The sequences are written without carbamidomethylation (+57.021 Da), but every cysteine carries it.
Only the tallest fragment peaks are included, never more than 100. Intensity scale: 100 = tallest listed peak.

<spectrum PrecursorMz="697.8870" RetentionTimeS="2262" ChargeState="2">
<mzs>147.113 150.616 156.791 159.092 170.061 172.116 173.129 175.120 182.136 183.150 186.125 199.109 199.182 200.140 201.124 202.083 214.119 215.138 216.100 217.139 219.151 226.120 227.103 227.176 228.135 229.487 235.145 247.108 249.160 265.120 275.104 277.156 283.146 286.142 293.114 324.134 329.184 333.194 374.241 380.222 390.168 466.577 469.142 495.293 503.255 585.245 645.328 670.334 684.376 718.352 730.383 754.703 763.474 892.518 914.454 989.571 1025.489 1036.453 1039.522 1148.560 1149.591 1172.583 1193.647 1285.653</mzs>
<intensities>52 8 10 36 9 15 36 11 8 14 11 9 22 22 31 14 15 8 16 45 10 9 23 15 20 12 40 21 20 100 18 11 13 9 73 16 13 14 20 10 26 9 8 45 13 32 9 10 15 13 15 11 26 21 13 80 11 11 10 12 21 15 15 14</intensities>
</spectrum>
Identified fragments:
147.11  y1+ +K
374.24  y3+ +NI
763.47  y6+ +YLL
892.52  y7+ +E
989.57  y8+ +P
495.29  y8++
293.11  b2+ +EY
503.26  b4+ +IP
275.10  b2-H2O+
265.12  a2+
390.17  internal PEY
730.38  internal PEYLLN
Shortlist:
1. EYIPEYLLNIK (almost certain, 98%)
PTMs: none | Elemental formula: C67H103N13O19 | Monoisotopic mass: 1393.7493 Da | Precursor mass error: +7.3 ppm | Explained intensity: 37% | Cleavages seen: 6 of 10 | Neutral mass: 1393.759 Da | Order taken from the database: E1-Y2, Y6-L8, N9-I10

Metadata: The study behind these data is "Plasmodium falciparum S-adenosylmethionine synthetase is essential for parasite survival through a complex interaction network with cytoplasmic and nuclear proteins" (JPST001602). Sample conditions: organism: Plasmodium falciparum; strain: NF54; extract: streptavidin pull-down of biotinylated proteins; method: nanoLC-MS/MS Orbitrap Exploris 480 DDA positive mode. Digestion: trypsin. Peptides were fragmented with HCD.